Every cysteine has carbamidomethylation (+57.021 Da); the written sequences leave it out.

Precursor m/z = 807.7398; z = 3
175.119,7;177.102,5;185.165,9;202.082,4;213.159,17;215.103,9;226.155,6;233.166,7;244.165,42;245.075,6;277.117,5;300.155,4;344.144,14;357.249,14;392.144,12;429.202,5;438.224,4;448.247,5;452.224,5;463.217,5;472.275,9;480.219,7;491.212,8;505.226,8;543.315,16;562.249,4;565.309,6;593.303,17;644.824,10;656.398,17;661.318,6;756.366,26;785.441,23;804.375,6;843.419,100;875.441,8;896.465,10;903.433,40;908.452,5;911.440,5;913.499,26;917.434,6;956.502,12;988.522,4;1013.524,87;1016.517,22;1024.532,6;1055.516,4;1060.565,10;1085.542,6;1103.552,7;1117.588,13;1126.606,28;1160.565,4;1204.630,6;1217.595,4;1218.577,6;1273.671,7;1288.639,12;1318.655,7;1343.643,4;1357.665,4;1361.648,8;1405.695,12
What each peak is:
| m/z | ion |
|---|---|
| 244.165 | y2 +PK |
| 357.249 | y3 +L |
| 472.275 | y4 +D |
| 543.315 | y5 +A |
| 656.398 | y6 +L |
| 785.441 | y7 +E |
| 913.499 | y8 +Q |
| 1060.565 | y9 +F |
| 1117.588 | y10 +G |
| 1204.630 | y11 +S |
| 1318.655 | y13 +GG |
| 1405.695 | y14 +S |
| 480.219 | b4 |
| 593.303 | b5 +L |
| 756.366 | b6 +Y |
| 903.433 | b7 +F |
| 452.224 | b7^2+ |
| 1016.517 | b8 +I |
| 1103.552 | b9 +S |
| 1160.565 | b10 +G |
| 1217.595 | b11 +G |
| 1361.648 | b13 +SG |
| 226.155 | y2-H2O |
| 896.465 | y8-NH3 |
| 448.247 | y8-H2O^2+ |
| 1085.542 | b9-H2O |
| 1343.643 | b13-H2O |
| 565.309 | a5 |
| 875.441 | a7 |
| 988.522 | a8 |
| 202.082 | int. SGG |
| 300.155 | int. LAD |
Matches:
1. VNEHLYFISGGSGFQELADLPK, probability 99%
Modifications: none | Formula: C111H165N27O34 | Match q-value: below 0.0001 | Protein's organism: Aquifex aeolicus | Order not fixed by the main ion series: V1-H4, P21-K22

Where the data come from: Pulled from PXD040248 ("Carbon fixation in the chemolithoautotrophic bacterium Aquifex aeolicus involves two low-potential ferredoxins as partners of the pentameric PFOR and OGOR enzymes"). Source species: Aquifex aeolicus. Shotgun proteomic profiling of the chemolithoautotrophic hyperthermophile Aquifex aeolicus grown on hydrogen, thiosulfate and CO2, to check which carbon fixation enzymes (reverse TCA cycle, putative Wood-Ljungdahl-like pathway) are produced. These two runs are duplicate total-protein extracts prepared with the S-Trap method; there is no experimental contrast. Sample conditions: strain: VF5; material: cells; medium: SME mineral medium with thiosulfate under H2/CO2; time: late exponential phase; extract: total protein extract (5% SDS), S-Trap digestion. The proteins underwent trypsin digestion. Instrument: Q Exactive; fragmentation: HCD.